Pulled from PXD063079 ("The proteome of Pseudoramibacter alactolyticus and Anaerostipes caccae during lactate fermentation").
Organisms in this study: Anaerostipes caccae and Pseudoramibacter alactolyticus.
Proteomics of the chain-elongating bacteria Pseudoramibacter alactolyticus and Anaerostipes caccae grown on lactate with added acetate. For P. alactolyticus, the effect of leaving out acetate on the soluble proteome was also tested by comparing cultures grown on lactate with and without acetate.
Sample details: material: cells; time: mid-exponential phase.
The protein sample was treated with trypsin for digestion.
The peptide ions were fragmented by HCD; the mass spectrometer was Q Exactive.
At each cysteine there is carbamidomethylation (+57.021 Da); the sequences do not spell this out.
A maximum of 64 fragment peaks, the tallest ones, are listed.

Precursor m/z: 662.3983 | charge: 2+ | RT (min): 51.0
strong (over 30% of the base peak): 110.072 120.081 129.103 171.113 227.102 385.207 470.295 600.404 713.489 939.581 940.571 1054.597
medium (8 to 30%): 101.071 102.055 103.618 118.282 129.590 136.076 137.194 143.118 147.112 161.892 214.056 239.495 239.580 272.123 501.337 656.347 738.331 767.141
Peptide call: LGVDPEIVLQLK, 0.99
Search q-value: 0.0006
Protein: HD domain protein (HMP0721_1774, E6MID9)
Residues: 238-249
Species: Pseudoramibacter alactolyticus
Order not shown by the fragments: L1-G2, V3-D4, P5-E6, L9-L11
Peak labels: y1 147.11 | y4 501.34 | y5 600.40 | y6 713.49 | y8 939.58 | y8++ 470.30 | b2 171.11 | b4 385.21 | y1-H2O 129.10 | a2 143.12 | internal-PE 227.10 | internal-GVD 272.12 | Q immonium 101.07 | E immonium 102.06